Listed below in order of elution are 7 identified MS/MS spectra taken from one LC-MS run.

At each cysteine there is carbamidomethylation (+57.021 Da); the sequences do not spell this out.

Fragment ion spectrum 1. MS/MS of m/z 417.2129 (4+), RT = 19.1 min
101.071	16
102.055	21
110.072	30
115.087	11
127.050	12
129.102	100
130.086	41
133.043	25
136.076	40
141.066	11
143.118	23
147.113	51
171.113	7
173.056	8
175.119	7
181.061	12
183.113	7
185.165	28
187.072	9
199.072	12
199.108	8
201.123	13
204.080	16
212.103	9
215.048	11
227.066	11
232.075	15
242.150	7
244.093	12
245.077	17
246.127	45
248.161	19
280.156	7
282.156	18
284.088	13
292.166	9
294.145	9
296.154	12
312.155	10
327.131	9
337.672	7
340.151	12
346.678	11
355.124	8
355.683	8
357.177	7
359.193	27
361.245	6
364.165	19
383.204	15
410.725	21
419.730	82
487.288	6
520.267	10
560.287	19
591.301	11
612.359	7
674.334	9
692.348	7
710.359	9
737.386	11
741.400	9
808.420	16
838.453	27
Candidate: EDLQGDAVPERHATK
How sure: fairly high
PTMs: none
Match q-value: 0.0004
Matched peaks:
101.071	16	imm(Q)
102.055	21	a1
110.072	30	imm(H)
115.087	11	unassigned
127.050	12	unassigned
129.102	100	y1-H2O
130.086	41	y1-NH3
133.043	25	unassigned
136.076	40	unassigned
141.066	11	unassigned
143.118	23	unassigned
147.113	51	y1
171.113	7	unassigned
173.056	8	unassigned
175.119	7	unassigned
181.061	12	unassigned
183.113	7	unassigned
185.165	28	unassigned
187.072	9	unassigned
199.072	12	unassigned
199.108	8	unassigned
201.123	13	unassigned
204.080	16	unassigned
212.103	9	unassigned
215.048	11	unassigned
227.066	11	b2-H2O
232.075	15	unassigned
242.150	7	unassigned
244.093	12	int GDA
245.077	17	b2
246.127	45	unassigned
248.161	19	y2
280.156	7	y7 3+
282.156	18	unassigned
284.088	13	unassigned
292.166	9	unassigned
294.145	9	unassigned
296.154	12	unassigned
312.155	10	unassigned
327.131	9	unassigned
337.672	7	unassigned
340.151	12	b3-H2O
346.678	11	unassigned
355.124	8	unassigned
355.683	8	unassigned
357.177	7	int DLQ
359.193	27	unassigned
361.245	6	unassigned
364.165	19	unassigned
383.204	15	int PER
410.725	21	y7-H2O 2+
419.730	82	y7 2+
487.288	6	unassigned
520.267	10	int PERH
560.287	19	unassigned
591.301	11	int PERHA
612.359	7	y5
674.334	9	unassigned
692.348	7	int PERHAT
710.359	9	unassigned
737.386	11	unassigned
741.400	9	y6
808.420	16	unassigned
838.453	27	y7
Another precursor seems to contribute: IVACASYKPDK, 3+, precursor 417.89. Ions: y3 359.193, y4 487.288, y6 737.386, y7 808.420

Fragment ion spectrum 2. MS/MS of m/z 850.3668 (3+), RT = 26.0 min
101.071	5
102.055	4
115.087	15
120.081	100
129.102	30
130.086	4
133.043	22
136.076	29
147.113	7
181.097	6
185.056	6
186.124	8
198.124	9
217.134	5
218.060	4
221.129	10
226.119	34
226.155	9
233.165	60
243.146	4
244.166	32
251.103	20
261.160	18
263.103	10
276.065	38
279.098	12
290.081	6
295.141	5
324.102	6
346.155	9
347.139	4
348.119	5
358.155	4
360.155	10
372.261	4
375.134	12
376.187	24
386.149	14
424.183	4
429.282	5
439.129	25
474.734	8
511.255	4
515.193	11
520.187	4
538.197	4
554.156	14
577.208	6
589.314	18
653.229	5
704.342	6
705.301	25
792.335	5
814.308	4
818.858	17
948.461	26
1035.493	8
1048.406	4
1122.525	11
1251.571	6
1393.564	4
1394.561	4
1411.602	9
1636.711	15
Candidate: LFDYCDVPQCESSPFDCGKPK
How sure: high
PTMs: only the fixed ones
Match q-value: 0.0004
From protein: Plasminogen (PLG, P80010)
Matched peaks:
101.071	5	imm(Q)
102.055	4	imm(E)
115.087	15	unassigned
120.081	100	imm(F)
129.102	30	y1-H2O
130.086	4	y1-NH3
133.043	22	imm(C(cam))
136.076	29	imm(Y)
147.113	7	y1
181.097	6	unassigned
185.056	6	unassigned
186.124	8	int GK
198.124	9	int PQ-CO
217.134	5	unassigned
218.060	4	int CG
221.129	10	unassigned
226.119	34	int PQ
226.155	9	y2-H2O
233.165	60	a2
243.146	4	unassigned
244.166	32	y2
251.103	20	int DY-CO
261.160	18	b2
263.103	10	int FD
276.065	38	int CD
279.098	12	int DY
290.081	6	int CE
295.141	5	unassigned
324.102	6	int YC
346.155	9	int CGK
347.139	4	unassigned
348.119	5	unassigned
358.155	4	unassigned
360.155	10	int PFD
372.261	4	y3
375.134	12	int CDV
376.187	24	b3
386.149	14	int PQC
424.183	4	unassigned
429.282	5	y4
439.129	25	int DYC
474.734	8	y8 2+
511.255	4	unassigned
515.193	11	int PQCE
520.187	4	int PFDC
538.197	4	int YCDV
554.156	14	int DYCD
577.208	6	int PFDCG
589.314	18	y5
653.229	5	unassigned
704.342	6	y6
705.301	25	int PFDCGK
792.335	5	unassigned
814.308	4	b6
818.858	17	y14 2+
948.461	26	y8
1035.493	8	y9
1048.406	4	unassigned
1122.525	11	y10
1251.571	6	y11
1393.564	4	unassigned
1394.561	4	y12-NH3
1411.602	9	y12
1636.711	15	y14

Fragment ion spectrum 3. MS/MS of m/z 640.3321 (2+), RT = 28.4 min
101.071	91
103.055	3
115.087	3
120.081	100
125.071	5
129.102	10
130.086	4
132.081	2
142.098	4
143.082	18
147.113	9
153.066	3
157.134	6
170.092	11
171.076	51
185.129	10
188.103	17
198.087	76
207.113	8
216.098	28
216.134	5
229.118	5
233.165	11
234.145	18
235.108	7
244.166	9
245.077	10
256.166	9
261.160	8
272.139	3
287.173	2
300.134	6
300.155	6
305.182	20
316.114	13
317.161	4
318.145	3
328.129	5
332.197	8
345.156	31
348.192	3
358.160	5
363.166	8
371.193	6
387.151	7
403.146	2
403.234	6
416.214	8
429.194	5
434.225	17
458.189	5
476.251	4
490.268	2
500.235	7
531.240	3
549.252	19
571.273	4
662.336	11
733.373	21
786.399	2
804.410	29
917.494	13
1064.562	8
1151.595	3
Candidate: HSRPGPTANGASK
How sure: fairly high
PTMs: none
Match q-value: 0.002
Matched peaks:
101.071	91	unassigned
103.055	3	unassigned
115.087	3	unassigned
120.081	100	unassigned
125.071	5	unassigned
129.102	10	y1-H2O
130.086	4	y1-NH3
132.081	2	unassigned
142.098	4	unassigned
143.082	18	unassigned
147.113	9	y1
153.066	3	unassigned
157.134	6	unassigned
170.092	11	unassigned
171.076	51	unassigned
185.129	10	unassigned
188.103	17	unassigned
198.087	76	unassigned
207.113	8	unassigned
216.098	28	unassigned
216.134	5	y2-H2O
229.118	5	unassigned
233.165	11	unassigned
234.145	18	y2
235.108	7	unassigned
244.166	9	unassigned
245.077	10	unassigned
256.166	9	unassigned
261.160	8	unassigned
272.139	3	unassigned
287.173	2	y3-H2O
300.134	6	unassigned
300.155	6	unassigned
305.182	20	y3
316.114	13	unassigned
317.161	4	unassigned
318.145	3	unassigned
328.129	5	unassigned
332.197	8	unassigned
345.156	31	unassigned
348.192	3	unassigned
358.160	5	unassigned
363.166	8	unassigned
371.193	6	unassigned
387.151	7	unassigned
403.146	2	unassigned
403.234	6	unassigned
416.214	8	unassigned
429.194	5	unassigned
434.225	17	unassigned
458.189	5	unassigned
476.251	4	y5
490.268	2	unassigned
500.235	7	unassigned
531.240	3	unassigned
549.252	19	unassigned
571.273	4	unassigned
662.336	11	unassigned
733.373	21	b7
786.399	2	b8-H2O
804.410	29	b8
917.494	13	unassigned
1064.562	8	unassigned
1151.595	3	unassigned

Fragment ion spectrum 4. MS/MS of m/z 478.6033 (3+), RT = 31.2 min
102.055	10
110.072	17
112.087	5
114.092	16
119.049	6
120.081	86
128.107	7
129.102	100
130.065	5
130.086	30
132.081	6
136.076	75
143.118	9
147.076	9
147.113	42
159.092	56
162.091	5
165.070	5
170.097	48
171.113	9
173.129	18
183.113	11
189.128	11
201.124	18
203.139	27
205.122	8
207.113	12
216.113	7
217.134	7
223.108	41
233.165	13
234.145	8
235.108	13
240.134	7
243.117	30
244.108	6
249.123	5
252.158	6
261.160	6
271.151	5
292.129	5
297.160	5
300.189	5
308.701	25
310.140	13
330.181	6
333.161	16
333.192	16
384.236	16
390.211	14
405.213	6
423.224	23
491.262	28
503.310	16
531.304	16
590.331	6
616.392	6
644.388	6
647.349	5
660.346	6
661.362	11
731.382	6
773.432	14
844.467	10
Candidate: INRFIEAVTGWK
How sure: high
PTMs: none
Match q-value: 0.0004
From protein: Angiotensinogen (AGT, F6W4R2)
Matched peaks:
102.055	10	imm(E)
110.072	17	unassigned
112.087	5	imm(R-NH3)
114.092	16	unassigned
119.049	6	unassigned
120.081	86	imm(F)
128.107	7	unassigned
129.102	100	y1-H2O
130.065	5	unassigned
130.086	30	y1-NH3
132.081	6	unassigned
136.076	75	unassigned
143.118	9	unassigned
147.076	9	unassigned
147.113	42	y1
159.092	56	imm(W)
162.091	5	unassigned
165.070	5	unassigned
170.097	48	unassigned
171.113	9	unassigned
173.129	18	unassigned
183.113	11	unassigned
189.128	11	unassigned
201.124	18	unassigned
203.139	27	unassigned
205.122	8	unassigned
207.113	12	unassigned
216.113	7	unassigned
217.134	7	unassigned
223.108	41	unassigned
233.165	13	unassigned
234.145	8	unassigned
235.108	13	unassigned
240.134	7	unassigned
243.117	30	unassigned
244.108	6	unassigned
249.123	5	unassigned
252.158	6	unassigned
261.160	6	unassigned
271.151	5	unassigned
292.129	5	unassigned
297.160	5	unassigned
300.189	5	unassigned
308.701	25	unassigned
310.140	13	unassigned
330.181	6	unassigned
333.161	16	unassigned
333.192	16	y2
384.236	16	b3
390.211	14	y3
405.213	6	unassigned
423.224	23	unassigned
491.262	28	y4
503.310	16	a4
531.304	16	b4
590.331	6	y5
616.392	6	a5
644.388	6	b5
647.349	5	unassigned
660.346	6	unassigned
661.362	11	y6
731.382	6	unassigned
773.432	14	b6
844.467	10	b7

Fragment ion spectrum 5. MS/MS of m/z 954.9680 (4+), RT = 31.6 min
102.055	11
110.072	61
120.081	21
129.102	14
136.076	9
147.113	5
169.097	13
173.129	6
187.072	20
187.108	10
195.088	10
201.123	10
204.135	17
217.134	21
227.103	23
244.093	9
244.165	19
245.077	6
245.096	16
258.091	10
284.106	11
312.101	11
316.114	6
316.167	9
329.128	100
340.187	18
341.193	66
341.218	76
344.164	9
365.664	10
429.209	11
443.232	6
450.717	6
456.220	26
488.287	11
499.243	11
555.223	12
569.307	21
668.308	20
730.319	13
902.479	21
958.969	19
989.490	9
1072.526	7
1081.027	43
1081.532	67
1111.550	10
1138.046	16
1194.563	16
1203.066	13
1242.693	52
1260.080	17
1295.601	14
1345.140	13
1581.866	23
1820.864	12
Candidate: VSNGAGPM[Oxidation]VVSLVADENPFAQGALRSEDCFILDHGK
How sure: fairly high
PTMs: oxidation on M8
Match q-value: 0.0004
From protein: Gelsolin (GSN, Q28372)
Matched peaks:
102.055	11	imm(E)
110.072	61	imm(H)
120.081	21	imm(F)
129.102	14	y1-H2O
136.076	9	unassigned
147.113	5	y1
169.097	13	b2-H2O
173.129	6	unassigned
187.072	20	unassigned
187.108	10	b2
195.088	10	unassigned
201.123	10	unassigned
204.135	17	y2
217.134	21	unassigned
227.103	23	unassigned
244.093	9	unassigned
244.165	19	unassigned
245.077	6	unassigned
245.096	16	unassigned
258.091	10	unassigned
284.106	11	unassigned
312.101	11	unassigned
316.114	6	int ADE
316.167	9	int PFA
329.128	100	unassigned
340.187	18	unassigned
341.193	66	y3
341.218	76	unassigned
344.164	9	int PM[Oxidation]V
365.664	10	unassigned
429.209	11	b5
443.232	6	int PM[Oxidation]VV
450.717	6	unassigned
456.220	26	y4
488.287	11	unassigned
499.243	11	unassigned
555.223	12	unassigned
569.307	21	y5
668.308	20	unassigned
730.319	13	b8
902.479	21	unassigned
958.969	19	y17 2+
989.490	9	y8
1072.526	7	unassigned
1081.027	43	y19 2+
1081.532	67	y19 2+ 13C
1111.550	10	b12-NH3
1138.046	16	y20 2+
1194.563	16	unassigned
1203.066	13	unassigned
1242.693	52	unassigned
1260.080	17	y22 2+
1295.601	14	y23 2+
1345.140	13	y24 2+
1581.866	23	unassigned
1820.864	12	unassigned

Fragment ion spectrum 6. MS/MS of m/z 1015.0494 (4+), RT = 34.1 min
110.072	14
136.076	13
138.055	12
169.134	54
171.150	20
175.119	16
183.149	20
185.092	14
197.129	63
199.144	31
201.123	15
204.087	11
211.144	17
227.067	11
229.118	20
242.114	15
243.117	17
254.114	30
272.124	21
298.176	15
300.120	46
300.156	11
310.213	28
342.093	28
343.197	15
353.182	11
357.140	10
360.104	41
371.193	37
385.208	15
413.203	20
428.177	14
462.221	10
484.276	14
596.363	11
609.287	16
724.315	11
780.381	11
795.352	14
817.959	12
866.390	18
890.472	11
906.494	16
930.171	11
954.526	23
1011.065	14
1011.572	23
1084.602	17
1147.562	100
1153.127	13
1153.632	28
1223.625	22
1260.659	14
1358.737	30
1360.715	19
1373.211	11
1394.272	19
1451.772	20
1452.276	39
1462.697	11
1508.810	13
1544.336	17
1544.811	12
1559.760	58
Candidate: SSPVIIDASTAIDAPSNLHFLATTPNSLLISWQPPRAR
How sure: fairly high
PTMs: none
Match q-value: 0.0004
From protein: Fibronectin (FN1, Q28377)
Matched peaks:
110.072	14	imm(H)
136.076	13	unassigned
138.055	12	unassigned
169.134	54	unassigned
171.150	20	unassigned
175.119	16	y1
183.149	20	unassigned
185.092	14	unassigned
197.129	63	unassigned
199.144	31	unassigned
201.123	15	unassigned
204.087	11	unassigned
211.144	17	unassigned
227.067	11	unassigned
229.118	20	unassigned
242.114	15	unassigned
243.117	17	unassigned
254.114	30	b3-H2O
272.124	21	b3
298.176	15	unassigned
300.120	46	unassigned
300.156	11	int IDA
310.213	28	int PVI
342.093	28	unassigned
343.197	15	a4
353.182	11	b4-H2O
357.140	10	unassigned
360.104	41	unassigned
371.193	37	b4
385.208	15	unassigned
413.203	20	unassigned
428.177	14	unassigned
462.221	10	unassigned
484.276	14	b5
596.363	11	y5
609.287	16	unassigned
724.315	11	unassigned
780.381	11	unassigned
795.352	14	unassigned
817.959	12	y14 2+
866.390	18	unassigned
890.472	11	unassigned
906.494	16	unassigned
930.171	11	unassigned
954.526	23	y17 2+
1011.065	14	y18 2+
1011.572	23	y18 2+ 13C
1084.602	17	y19 2+
1147.562	100	unassigned
1153.127	13	y20 2+
1153.632	28	y20 2+ 13C
1223.625	22	unassigned
1260.659	14	b25 2+
1358.737	30	y24 2+
1360.715	19	unassigned
1373.211	11	unassigned
1394.272	19	unassigned
1451.772	20	y26 2+
1452.276	39	y26 2+ 13C
1462.697	11	unassigned
1508.810	13	unassigned
1544.336	17	unassigned
1544.811	12	unassigned
1559.760	58	unassigned

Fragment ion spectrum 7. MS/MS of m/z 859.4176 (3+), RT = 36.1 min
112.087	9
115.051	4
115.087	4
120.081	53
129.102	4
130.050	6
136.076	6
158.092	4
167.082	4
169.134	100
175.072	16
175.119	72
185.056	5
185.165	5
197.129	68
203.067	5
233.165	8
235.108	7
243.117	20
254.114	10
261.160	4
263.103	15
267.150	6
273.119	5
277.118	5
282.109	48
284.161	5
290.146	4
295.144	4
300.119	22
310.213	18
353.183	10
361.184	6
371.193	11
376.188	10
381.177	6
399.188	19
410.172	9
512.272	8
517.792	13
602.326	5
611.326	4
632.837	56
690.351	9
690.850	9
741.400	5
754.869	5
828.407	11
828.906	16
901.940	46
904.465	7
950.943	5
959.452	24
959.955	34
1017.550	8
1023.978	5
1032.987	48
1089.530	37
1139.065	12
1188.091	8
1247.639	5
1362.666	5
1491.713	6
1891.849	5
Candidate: DSPVLFDFFEDTELYRQLADR
How sure: high
PTMs: none
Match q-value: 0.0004
From protein: Histidine-rich glycoprotein (hrg, A0A915VF08)
Matched peaks:
112.087	9	imm(R-NH3)
115.051	4	unassigned
115.087	4	unassigned
120.081	53	imm(F)
129.102	4	unassigned
130.050	6	unassigned
136.076	6	imm(Y)
158.092	4	y1-NH3
167.082	4	unassigned
169.134	100	int PV-CO
175.072	16	a2
175.119	72	y1
185.056	5	b2-H2O
185.165	5	unassigned
197.129	68	int PV
203.067	5	b2
233.165	8	int LF-CO
235.108	7	int FD-CO
243.117	20	unassigned
254.114	10	unassigned
261.160	4	int LF
263.103	15	int FD
267.150	6	int FF-CO
273.119	5	y2-NH3
277.118	5	int FE
282.109	48	b3-H2O
284.161	5	int SPV
290.146	4	y2
295.144	4	int FF
300.119	22	b3
310.213	18	int PVL
353.183	10	unassigned
361.184	6	y3
371.193	11	a4
376.188	10	int LFD
381.177	6	b4-H2O
399.188	19	b4
410.172	9	int FDF
512.272	8	b5
517.792	13	y8 2+
602.326	5	y5
611.326	4	unassigned
632.837	56	y10 2+
690.351	9	y11 2+
690.850	9	y11 2+ 13C
741.400	5	y6-NH3
754.869	5	y12 2+
828.407	11	y13 2+
828.906	16	y13 2+ 13C
901.940	46	y14 2+
904.465	7	y7-NH3
950.943	5	y15-NH3 2+
959.452	24	y15 2+
959.955	34	y15 2+ 13C
1017.550	8	y8-NH3
1023.978	5	y16-H2O 2+
1032.987	48	y16 2+
1089.530	37	y17 2+
1139.065	12	y18 2+
1188.091	8	unassigned
1247.639	5	y10-NH3
1362.666	5	y11-NH3
1491.713	6	y12-NH3
1891.849	5	unassigned

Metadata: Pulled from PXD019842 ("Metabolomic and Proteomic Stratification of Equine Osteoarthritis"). Organism: Equus caballus. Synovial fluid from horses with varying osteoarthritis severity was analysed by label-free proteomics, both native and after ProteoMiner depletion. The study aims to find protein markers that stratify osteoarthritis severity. Sample details: material: synovial fluid; extract: ProteoMiner depleted. The peptides result from digestion with trypsin. Instrument of acquisition: Q Exactive.